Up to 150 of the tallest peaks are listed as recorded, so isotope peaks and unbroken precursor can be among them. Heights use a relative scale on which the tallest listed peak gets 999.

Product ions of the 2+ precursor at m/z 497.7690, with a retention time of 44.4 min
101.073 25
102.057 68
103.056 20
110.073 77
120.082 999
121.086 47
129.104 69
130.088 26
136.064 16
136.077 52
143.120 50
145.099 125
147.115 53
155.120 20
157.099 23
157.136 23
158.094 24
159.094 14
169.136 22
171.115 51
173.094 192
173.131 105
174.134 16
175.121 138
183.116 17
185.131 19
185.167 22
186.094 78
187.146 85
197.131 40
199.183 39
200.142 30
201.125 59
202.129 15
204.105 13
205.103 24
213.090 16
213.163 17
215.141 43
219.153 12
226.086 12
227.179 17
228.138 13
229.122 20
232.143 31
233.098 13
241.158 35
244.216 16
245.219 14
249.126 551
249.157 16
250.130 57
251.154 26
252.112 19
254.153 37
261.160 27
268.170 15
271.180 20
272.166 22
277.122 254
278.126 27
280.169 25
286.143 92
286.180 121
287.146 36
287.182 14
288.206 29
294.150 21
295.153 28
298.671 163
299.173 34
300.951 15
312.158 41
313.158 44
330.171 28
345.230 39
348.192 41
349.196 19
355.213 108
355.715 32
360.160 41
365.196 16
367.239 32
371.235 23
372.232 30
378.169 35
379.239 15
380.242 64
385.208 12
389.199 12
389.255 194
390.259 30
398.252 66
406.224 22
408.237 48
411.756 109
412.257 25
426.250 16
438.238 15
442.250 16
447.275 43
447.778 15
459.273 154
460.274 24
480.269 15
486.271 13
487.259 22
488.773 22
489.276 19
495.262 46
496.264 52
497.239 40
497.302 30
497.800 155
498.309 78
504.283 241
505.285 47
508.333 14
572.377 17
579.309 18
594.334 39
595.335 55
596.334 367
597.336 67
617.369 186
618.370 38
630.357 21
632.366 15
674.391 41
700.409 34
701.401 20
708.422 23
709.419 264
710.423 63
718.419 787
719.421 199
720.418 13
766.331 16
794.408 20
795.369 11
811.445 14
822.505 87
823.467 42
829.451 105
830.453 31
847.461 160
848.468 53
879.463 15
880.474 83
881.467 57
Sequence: FETLDTLR
Conf.: almost certain, 99%
PTMs: none
Molecular formula: C44H71N11O15
Calculated mass: 993.5131 Da
Error: +10.4 ppm
Share of listed intensity explained: 49%
Organism: Leuconostoc gelidum
Stretches of unproven order: none
Fragment annotation:
  102.057 immonium E
  120.082 immonium F
  121.086 immonium F isotope
  158.094 y1-NH3
  175.121 y1
  187.146 int TL-CO
  197.131 int TL-H2O
  201.125 int LD-CO
  202.129 int LD-CO isotope
  215.141 int TL
  229.122 int LD
  249.126 a2
  250.130 a2 isotope
  271.180 y2-NH3
  277.122 b2
  278.126 b2 isotope
  288.206 y2
  312.158 int TLD-H2O
  330.171 int TLD
  360.160 b3-H2O
  372.232 y3-NH3
  378.169 b3
  389.255 y3
  390.259 y3 isotope
  486.271 y4-H2O
  487.259 y4-NH3
  504.283 y4
  505.285 y4 isotope
  617.369 y5
  618.370 y5 isotope
  700.409 y6-H2O
  718.419 y6
  719.421 y6 isotope
  720.418 y6 2nd isotope
  829.451 y7-H2O
  830.453 y7-H2O isotope
  847.461 y7
  848.468 y7 isotope
Probable second peptide in the scan: LGDIVFSNK, 2+, precursor 496.78. Ions: y1 147.115, b2 171.115, y2 261.160, b3 286.143, y3 348.192, y4 495.262, y5 594.334, y8 879.463

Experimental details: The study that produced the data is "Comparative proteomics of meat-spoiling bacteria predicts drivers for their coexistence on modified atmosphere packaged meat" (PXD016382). Conditions of this sample: material: bacterial cells; medium: meat simulation medium; time: exponential growth phase. Digestion protease: trypsin. Run on Q Exactive HF-X, fragmented with HCD.